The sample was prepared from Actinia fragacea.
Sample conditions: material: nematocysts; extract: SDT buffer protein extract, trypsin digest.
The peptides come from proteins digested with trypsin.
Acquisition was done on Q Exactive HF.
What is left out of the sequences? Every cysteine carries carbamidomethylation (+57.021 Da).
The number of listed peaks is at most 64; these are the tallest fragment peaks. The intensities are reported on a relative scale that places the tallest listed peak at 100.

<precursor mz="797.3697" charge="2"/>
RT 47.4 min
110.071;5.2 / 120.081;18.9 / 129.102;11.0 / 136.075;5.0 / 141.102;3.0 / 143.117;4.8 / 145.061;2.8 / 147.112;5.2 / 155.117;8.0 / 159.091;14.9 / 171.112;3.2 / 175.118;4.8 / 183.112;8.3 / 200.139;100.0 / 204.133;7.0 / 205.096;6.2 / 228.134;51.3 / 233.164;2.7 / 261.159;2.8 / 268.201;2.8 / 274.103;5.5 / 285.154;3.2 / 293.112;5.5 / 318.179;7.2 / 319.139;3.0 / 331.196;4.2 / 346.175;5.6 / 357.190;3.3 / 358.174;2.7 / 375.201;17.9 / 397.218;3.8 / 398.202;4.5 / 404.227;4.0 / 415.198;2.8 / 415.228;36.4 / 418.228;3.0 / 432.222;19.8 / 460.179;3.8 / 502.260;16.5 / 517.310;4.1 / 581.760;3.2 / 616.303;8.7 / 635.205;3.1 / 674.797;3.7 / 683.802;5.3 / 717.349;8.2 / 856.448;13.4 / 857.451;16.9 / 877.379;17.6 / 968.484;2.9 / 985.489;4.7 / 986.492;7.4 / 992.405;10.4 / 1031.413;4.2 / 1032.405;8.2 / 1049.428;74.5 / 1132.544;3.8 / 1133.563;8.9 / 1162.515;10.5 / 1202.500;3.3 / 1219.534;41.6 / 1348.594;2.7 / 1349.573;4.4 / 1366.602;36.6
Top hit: NIFGIGDCTNSPNGK
Est. probability: 0.99
Share of listed intensity explained: 79%
Backbone bonds with an ion: 13 of 14
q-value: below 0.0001
Source protein: Sulfide:quinone oxidoreductase, mitochondrial (LOC116300013, A0A6P8IDV2)
What each peak is: 120.081 Imm-F, 129.102 y1-H2O, 143.117 internal GI-CO, 147.112 y1, 171.112 internal GI, 200.139 a2, 204.133 y2, 205.096 internal FG, 228.134 b2, 233.164 internal IF-CO, 261.159 internal IF, 318.179 y3, 357.190 b3-H2O, 358.174 b3-NH3, 375.201 b3, 397.218 y4-H2O, 398.202 y4-NH3, 404.227 a4, 415.198 b4-NH3, 415.228 y4, 432.222 b4, 502.260 y5, 581.760 y11^2, 616.303 y6, 674.797 y13-H2O^2, 683.802 y13^2, 717.349 b7, 877.379 b8, 992.405 y9, 1031.413 y10-H2O, 1032.405 y10-NH3, 1049.428 y10, 1162.515 y11, 1202.500 y12-NH3, 1219.534 y12, 1348.594 y13-H2O, 1349.573 y13-NH3, 1366.602 y13